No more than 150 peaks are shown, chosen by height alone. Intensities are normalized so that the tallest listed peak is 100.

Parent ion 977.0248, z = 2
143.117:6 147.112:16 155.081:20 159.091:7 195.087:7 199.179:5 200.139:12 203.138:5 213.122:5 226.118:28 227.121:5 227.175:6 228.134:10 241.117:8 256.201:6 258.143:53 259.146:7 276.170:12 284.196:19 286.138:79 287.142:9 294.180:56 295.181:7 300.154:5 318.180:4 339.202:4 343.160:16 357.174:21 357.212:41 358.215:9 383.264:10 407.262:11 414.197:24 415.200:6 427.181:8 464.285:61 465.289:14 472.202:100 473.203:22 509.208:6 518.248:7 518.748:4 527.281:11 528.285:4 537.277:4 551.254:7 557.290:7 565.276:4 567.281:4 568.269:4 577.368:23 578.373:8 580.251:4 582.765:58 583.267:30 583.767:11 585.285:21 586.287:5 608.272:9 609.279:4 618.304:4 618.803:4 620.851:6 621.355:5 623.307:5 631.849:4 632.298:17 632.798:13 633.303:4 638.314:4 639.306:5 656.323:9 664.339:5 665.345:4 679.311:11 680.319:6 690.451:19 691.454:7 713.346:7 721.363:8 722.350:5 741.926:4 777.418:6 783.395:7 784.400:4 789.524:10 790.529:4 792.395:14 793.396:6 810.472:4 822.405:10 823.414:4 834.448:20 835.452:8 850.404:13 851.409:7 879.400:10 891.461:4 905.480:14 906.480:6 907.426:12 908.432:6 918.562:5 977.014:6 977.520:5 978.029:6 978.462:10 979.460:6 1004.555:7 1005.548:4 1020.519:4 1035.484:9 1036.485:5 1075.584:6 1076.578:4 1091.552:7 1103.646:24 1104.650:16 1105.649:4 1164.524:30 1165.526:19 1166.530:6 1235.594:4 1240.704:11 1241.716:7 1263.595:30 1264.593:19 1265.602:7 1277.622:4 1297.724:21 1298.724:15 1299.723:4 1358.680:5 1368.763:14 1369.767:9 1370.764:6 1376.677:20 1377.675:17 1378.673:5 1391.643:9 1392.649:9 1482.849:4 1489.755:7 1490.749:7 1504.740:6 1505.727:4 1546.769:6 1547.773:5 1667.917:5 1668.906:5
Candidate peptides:
- [Carbamidomethyl]-VEADLAGHGQEVLIGLFK, probability 45%
- VE[Carbamidomethyl]ADLAGHGQEVLIGLFK, probability 20%
Same sequence; the site is what is uncertain.
Explained peaks for the first candidate:
| m/z | ion |
|---|---|
| 147.112 | y1 |
| 195.087 | internal GH |
| 199.179 | internal LI-CO |
| 227.175 | internal LI |
| 258.143 | a2 |
| 259.146 | a2 13C |
| 276.170 | y2-H2O |
| 284.196 | internal LIG |
| 286.138 | b2 |
| 287.142 | b2 13C |
| 294.180 | y2 |
| 295.181 | y2 13C |
| 300.154 | internal ADL |
| 318.180 | internal GLF |
| 357.174 | b3 |
| 383.264 | internal VLIG |
| 407.262 | y3 |
| 414.197 | internal GQEV |
| 415.200 | internal GQEV 13C |
| 464.285 | y4 |
| 465.289 | y4 13C |
| 472.202 | b4 |
| 473.203 | b4 13C |
| 518.248 | b10++ |
| 518.748 | b10++ 13C |
| 557.290 | a5 |
| 567.281 | b5-H2O |
| 577.368 | y5 |
| 578.373 | y5 13C |
| 582.765 | b11++ |
| 583.267 | b11++ 13C |
| 583.767 | b11++ 13C2 |
| 585.285 | b5 |
| 586.287 | b5 13C |
| 620.851 | y11++ |
| 621.355 | y11++ 13C |
| 632.298 | b12++ |
| 632.798 | b12++ 13C |
| 633.303 | b12++ 13C2 |
| 638.314 | b6-H2O |
| 656.323 | b6 |
| 690.451 | y6 |
| 691.454 | y6 13C |
| 713.346 | b7 |
| 789.524 | y7 |
| 790.529 | y7 13C |
| 822.405 | a8 |
| 823.414 | a8 13C |
| 834.448 | y16++ |
| 850.404 | b8 |
| 851.409 | b8 13C |
| 907.426 | b9 |
| 908.432 | b9 13C |
| 918.562 | y8 |
| 1035.484 | b10 |
| 1036.485 | b10 13C |
| 1103.646 | y10 |
| 1104.650 | y10 13C |
| 1105.649 | y10 13C2 |
| 1164.524 | b11 |
| 1165.526 | b11 13C |
| 1166.530 | b11 13C2 |
| 1235.594 | a12 |
| 1240.704 | y11 |
| 1241.716 | y11 13C |
| 1263.595 | b12 |
| 1264.593 | b12 13C |
| 1265.602 | b12 13C2 |
| 1297.724 | y12 |
| 1298.724 | y12 13C |
| 1299.723 | y12 13C2 |
| 1358.680 | b13-H2O |
| 1368.763 | y13 |
| 1369.767 | y13 13C |
| 1370.764 | y13 13C2 |
| 1376.677 | b13 |
| 1377.675 | b13 13C |
| 1378.673 | b13 13C2 |
| 1489.755 | b14 |
| 1490.749 | b14 13C |
| 1546.769 | b15 |
| 1547.773 | b15 13C |
| 1667.917 | y16 |
| 1668.906 | y16 13C |

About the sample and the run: Experimental condition: genotype: wild type. Proteolytic enzyme: trypsin. Which fragmentation method? HCD.